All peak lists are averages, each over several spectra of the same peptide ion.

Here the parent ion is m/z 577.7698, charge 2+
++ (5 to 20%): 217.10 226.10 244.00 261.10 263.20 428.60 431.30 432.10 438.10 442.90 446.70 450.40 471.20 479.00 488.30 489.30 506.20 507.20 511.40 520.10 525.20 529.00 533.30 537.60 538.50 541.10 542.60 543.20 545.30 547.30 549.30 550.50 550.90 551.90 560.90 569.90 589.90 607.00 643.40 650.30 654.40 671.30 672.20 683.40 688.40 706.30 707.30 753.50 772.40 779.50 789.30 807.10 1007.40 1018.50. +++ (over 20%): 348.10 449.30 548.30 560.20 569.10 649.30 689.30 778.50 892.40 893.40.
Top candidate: FDNETVTSNK [high, 99%]
Calculated mass: 1153.5251 Da
Explained intensity: 57%
Protein match: Transcription initiation factor IIA subunit 2 (toa2, O74948)
Organism: Schizosaccharomyces pombe
Residues whose order the peaks leave open: N9-K10
Annotated peaks:
precursor-H2O(2+) 569.10
y6 649.30
y4 449.30
y8 892.40
y5 548.30
y3 348.10
y7 778.50
b6-NH3 689.30
y8 iso1 893.40
b4 506.20
y6 iso1 650.30
b6 706.30
y4 iso1 450.40
b2 263.20
b7-H2O 789.30
y7 iso1 779.50
y8(2+) 446.70
y5 iso1 549.30
b4 iso1 507.20
y9 1007.40
y2 261.10
b6 iso1 707.30

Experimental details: Source species: Schizosaccharomyces pombe. Spectra were acquired by CID fragmentation. MS2 resolution: low (0.5 m/z tolerance).